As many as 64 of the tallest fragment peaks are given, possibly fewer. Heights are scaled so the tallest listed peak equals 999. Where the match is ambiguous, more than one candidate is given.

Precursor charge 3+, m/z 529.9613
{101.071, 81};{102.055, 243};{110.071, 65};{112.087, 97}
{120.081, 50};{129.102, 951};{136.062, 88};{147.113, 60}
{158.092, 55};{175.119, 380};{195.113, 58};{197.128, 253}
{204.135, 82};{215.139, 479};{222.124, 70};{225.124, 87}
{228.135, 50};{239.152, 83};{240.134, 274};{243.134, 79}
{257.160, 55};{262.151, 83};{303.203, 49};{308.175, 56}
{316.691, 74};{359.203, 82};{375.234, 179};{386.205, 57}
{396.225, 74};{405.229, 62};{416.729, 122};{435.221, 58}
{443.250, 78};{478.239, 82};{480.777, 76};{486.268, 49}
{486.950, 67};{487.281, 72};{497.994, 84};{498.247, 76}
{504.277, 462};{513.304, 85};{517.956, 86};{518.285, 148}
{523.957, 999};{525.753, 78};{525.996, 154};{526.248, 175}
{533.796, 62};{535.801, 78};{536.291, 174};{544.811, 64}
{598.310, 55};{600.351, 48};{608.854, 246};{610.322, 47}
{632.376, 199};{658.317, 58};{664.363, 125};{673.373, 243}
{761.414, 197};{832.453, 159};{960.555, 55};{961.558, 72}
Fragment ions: 175.119: y1 +R; 262.151: y2 +S; 375.234: y3 +L; 504.277: y4 +E; 632.376: y5 +K; 316.691: y5²⁺; 761.414: y6 +E; 832.453: y7 +A; 416.729: y7²⁺; 960.555: y8 +K; 480.777: y8²⁺; 544.811: y9²⁺ +Q; 608.854: y10²⁺ +K; 673.373: y11²⁺ +E; 486.950: y12³⁺ +L; 243.134: b2 +EL; 158.092: y1-NH3; 486.268: y4-H2O; 308.175: y5-NH3²⁺; 535.801: y9-H2O²⁺; 536.291: y9-NH3²⁺; 664.363: y11-H2O²⁺; 225.124: b2-H2O; 610.322: b5-H2O; 405.229: b7-H2O²⁺; 533.796: b9-H2O²⁺; 102.055: a1; 215.139: a2; 523.957: parent-H2O³⁺; 257.160: int(KQ); 386.205: int(EKQ); 101.071: Q immonium; 112.087: R-NH3 immonium; 487.281: y12³⁺ iso1
ID: ELEKQKAEKELSR
Estimated probability: 0.99
Modifications: none | Molecular formula: C67H118N20O24 | Theoretical neutral mass: 1586.8628 Da | Precursor mass error: -0.4 ppm | Intensity explained: 61% | Bonds covered: 12 of 12 | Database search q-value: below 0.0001 | Source protein: Protein RRP5 homolog (PDCD11, Q14690) | Species: Homo sapiens | Observed mass: 1586.862 Da

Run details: Material from Homo sapiens was analysed. The sample: treatment: untreated. Protease used: trypsin. Setup: Orbitrap Exploris 240, HCD.